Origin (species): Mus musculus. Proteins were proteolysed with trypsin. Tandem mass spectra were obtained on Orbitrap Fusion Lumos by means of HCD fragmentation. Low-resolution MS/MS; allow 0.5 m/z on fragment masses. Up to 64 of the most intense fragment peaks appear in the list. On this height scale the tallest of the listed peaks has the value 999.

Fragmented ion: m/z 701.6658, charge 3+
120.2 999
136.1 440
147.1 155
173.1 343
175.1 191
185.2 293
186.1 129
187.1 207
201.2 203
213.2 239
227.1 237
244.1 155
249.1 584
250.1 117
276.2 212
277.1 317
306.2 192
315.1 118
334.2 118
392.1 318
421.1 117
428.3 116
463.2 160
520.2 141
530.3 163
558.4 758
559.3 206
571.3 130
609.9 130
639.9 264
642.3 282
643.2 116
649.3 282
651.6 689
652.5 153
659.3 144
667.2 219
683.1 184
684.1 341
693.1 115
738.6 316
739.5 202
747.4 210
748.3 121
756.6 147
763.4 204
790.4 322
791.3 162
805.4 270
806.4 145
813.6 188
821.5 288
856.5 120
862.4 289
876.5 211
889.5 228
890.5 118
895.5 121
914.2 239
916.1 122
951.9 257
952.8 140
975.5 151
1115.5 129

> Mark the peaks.
175.1 y_1 | 530.3 y_4 | 659.3 y_5 | 790.4 y_6 | 889.5 y_7 | 1115.5 y_9 | 558.4 y_9²⁺ | 639.9 y_10²⁺ | 747.4 y_12²⁺ | 856.5 y_14²⁺ | 914.2 y_15²⁺ | 609.9 y_15³⁺ | 277.1 b_2 | 392.1 b_3 | 463.2 b_4 | 642.3 y_5-NH3 | 249.1 a_2 | 120.2 Imm-F | 136.1 Imm-Y | 643.2 y_5-NH3 iso1 | 791.3 y_6 iso1 | 890.5 y_7 iso1

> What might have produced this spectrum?
FEDAFQSYPEVMENIKR
Match confidence: 99%
Other candidates: none in contention

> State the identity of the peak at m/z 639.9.
m/z 639.9 is due to y_10²⁺, that is, the last 10 residues (YPEVMENIKR), charge 2+.